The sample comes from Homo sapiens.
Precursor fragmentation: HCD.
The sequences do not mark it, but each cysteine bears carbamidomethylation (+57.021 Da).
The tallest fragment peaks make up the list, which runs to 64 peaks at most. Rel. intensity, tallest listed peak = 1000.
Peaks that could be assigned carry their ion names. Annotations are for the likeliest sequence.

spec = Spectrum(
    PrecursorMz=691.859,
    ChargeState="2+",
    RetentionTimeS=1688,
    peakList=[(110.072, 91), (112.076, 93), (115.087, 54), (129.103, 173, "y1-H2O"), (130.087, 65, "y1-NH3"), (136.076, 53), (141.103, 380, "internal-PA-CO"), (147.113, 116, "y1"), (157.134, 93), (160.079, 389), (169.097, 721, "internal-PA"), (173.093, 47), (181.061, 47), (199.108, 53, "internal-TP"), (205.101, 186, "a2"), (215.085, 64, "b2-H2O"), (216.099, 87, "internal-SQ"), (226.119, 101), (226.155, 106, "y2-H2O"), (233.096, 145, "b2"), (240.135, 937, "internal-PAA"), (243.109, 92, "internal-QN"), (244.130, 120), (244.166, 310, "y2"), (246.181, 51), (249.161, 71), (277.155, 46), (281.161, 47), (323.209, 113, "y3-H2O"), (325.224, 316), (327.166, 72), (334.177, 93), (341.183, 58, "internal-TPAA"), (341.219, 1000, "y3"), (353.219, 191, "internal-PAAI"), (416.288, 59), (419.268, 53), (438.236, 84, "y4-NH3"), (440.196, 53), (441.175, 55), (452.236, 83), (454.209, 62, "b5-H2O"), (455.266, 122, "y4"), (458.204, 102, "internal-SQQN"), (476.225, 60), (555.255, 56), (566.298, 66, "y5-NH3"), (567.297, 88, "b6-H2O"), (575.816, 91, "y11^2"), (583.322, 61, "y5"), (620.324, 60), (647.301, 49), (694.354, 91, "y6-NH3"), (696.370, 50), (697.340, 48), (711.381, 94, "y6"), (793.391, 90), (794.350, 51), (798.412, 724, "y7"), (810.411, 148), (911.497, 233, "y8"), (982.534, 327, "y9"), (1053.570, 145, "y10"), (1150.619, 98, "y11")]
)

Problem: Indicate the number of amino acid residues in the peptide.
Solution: 13 residues long.

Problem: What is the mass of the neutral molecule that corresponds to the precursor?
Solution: (m/z − 1.00728) × 2 = 1381.703 Da.

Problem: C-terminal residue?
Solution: That is lysine (K).

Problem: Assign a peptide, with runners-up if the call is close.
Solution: MTPAAISQQNPPK (confidence 99%)

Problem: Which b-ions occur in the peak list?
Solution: b2.

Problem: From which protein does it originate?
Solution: F-box-like/WD repeat-containing protein TBL1Y (TBL1Y, Q9BQ87), residues 124 to 136.

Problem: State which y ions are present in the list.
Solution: y1, y2, y3, y4, y5, y6, y7, y8, y9, y10 and y11.